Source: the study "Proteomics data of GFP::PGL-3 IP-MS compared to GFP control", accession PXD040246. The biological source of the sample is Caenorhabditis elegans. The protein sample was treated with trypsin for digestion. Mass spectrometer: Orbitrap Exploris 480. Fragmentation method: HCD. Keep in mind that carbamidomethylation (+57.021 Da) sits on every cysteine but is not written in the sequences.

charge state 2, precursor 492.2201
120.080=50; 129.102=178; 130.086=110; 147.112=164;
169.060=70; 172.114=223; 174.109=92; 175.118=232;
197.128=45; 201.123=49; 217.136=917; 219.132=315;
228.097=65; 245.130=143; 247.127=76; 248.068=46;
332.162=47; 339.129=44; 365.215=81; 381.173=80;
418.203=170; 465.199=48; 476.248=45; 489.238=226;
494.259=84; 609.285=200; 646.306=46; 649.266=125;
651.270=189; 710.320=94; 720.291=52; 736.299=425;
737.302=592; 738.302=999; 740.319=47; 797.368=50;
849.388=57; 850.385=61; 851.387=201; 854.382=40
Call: EGSTDEFAK - fairly high
Formula: C41H62N10O18
Calculated mass: 982.4244 Da
Error: +1.3 ppm
Matched intensity: 17%
Bond coverage: 6 of 8
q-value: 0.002
Protein match: Regulator of chromosome condensation (ran-3, Q18211)
Organism: Caenorhabditis elegans
Order taken from the database: S3-T4, F7-A8
Fragment assignments: 147.112: y1, 365.215: y3, 494.259: y4, 609.285: y5, 797.368: y7, 854.382: y8, 129.102: y1-18, 130.086: y1-17, 201.123: y2-17, 476.248: y4-18, 169.060: b2-18, 120.080: F immonium